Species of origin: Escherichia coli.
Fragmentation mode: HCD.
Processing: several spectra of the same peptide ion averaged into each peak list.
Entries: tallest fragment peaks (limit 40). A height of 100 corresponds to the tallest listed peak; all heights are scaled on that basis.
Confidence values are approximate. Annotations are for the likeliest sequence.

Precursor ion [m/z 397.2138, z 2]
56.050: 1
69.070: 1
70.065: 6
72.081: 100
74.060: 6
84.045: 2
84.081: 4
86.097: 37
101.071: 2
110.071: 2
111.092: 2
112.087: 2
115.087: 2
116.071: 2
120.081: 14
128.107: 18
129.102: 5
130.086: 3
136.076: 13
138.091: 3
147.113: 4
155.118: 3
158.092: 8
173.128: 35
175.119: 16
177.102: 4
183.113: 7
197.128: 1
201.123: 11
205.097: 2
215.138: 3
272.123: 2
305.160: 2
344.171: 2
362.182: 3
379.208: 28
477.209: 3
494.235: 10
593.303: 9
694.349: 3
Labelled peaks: y1+ = 175.12; y3+ = 379.21; y4+ = 494.24; y5+ = 593.30; y6+ = 694.35; b2+ = 201.12; y1-NH3+ = 158.09; y2-NH3+ = 305.16; y3-NH3+ = 362.18; y4-NH3+ = 477.21; b2-H2O+ = 183.11; a2+ = 173.13; internal-GF-CO = 177.10; internal-GF = 205.10; internal-VDG = 272.12; immonium V = 72.08; immonium T = 74.06; immonium R-NH3 = 112.09; immonium F = 120.08
Match: VTVDGFR 0.99
Formula: C35H56N10O11
Calculated monoisotopic mass: 792.4130 Da
Cleavages seen: 5 of 6
Order not shown by the fragments: G5-F6